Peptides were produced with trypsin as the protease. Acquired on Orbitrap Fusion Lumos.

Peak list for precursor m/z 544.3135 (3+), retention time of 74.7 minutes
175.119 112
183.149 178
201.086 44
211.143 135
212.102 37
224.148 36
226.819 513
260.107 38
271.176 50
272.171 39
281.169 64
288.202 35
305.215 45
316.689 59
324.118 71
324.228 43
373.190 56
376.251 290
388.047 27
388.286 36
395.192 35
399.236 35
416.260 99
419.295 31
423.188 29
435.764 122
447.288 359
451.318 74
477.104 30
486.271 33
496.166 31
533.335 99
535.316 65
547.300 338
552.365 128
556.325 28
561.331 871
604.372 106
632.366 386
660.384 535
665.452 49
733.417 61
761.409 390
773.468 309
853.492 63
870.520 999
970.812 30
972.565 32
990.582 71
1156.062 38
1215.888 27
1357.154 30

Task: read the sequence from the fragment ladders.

The precursor at m/z 544.3135, charge 3+, has a neutral mass of 1629.919 Da.

For the y series, read from the C-terminus and start from water plus a proton (19.018):
y1 175.119: +156.101 = R
y2 288.202: +113.083 = L/I
y3 416.260: +128.058 = Q
y4 547.300: +131.040 = M
y5 660.384: +113.084 = L/I
y6 773.468: +113.084 = L/I
y7 870.520: +97.052 = P
Taking the last y ion from MH+ leaves 760.41 = residues left unassigned

From the N-terminus, the b series, with one proton (1.007) as its origin:
b1 376.251: +375.244 = A with the terminal +304.21
b2 447.288: +71.037 = A
b3 561.331: +114.043 = N
b4 632.366: +71.035 = A
b5 761.409: +129.043 = E

So the match is [TMTpro]-AANAEPLLMQIR, and its mass works out to 1629.920 Da. The mass differences alone cannot distinguish L from I.

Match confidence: almost certain
Fragment matches:
870.520,y7
561.331,b3
660.384,y5
761.409,b5
632.366,b4
447.288,b2
547.300,y4
773.468,y6
376.251,b1
183.149,internal PL-CO
211.143,internal PL
435.764,y7(2+)
175.119,y1
604.372,a4
533.335,a3
416.260,y3
853.492,y7-NH3
733.417,a5
373.190,internal LMQ
271.176,y2-NH3
305.215,cleaved tag
201.086,internal AE
324.228,internal PLL
260.107,internal MQ
288.202,y2
399.236,y3-NH3
486.271,internal LLMQ
419.295,a2